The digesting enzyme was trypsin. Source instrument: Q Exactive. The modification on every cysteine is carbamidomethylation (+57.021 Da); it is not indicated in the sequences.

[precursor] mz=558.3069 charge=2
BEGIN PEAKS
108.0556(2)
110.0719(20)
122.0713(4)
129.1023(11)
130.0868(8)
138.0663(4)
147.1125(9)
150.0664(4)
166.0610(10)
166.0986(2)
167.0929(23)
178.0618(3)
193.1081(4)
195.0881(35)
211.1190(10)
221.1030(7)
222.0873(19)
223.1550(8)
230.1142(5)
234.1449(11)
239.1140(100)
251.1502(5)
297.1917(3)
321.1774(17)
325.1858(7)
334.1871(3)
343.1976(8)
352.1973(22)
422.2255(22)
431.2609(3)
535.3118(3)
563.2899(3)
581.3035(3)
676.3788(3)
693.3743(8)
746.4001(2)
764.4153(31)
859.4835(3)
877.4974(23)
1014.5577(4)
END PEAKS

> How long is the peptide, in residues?
11 residues long.

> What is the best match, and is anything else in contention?
THIAGTITSSK
Confidence: 99%
Other contenders: nothing close

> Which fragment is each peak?
y1 = 147.11 | y2 = 234.14 | y3 = 321.18 | y4 = 422.23 | y5 = 535.31 | y7 = 693.37 | y8 = 764.42 | y9 = 877.50 | y10 = 1014.56 | b2 = 239.11 | b3 = 352.20 | b6 = 581.30 | y1-18 = 129.10 | y1-17 = 130.09 | y8-18 = 746.40 | y9-18 = 859.48 | b2-18 = 221.10 | b3-18 = 334.19 | b6-18 = 563.29 | b7-18 = 676.38 | a2 = 211.12 | int. HI-28 = 223.16 | int. AGT = 230.11 | int. HI = 251.15 | int. IAGT = 343.20 | imm H = 110.07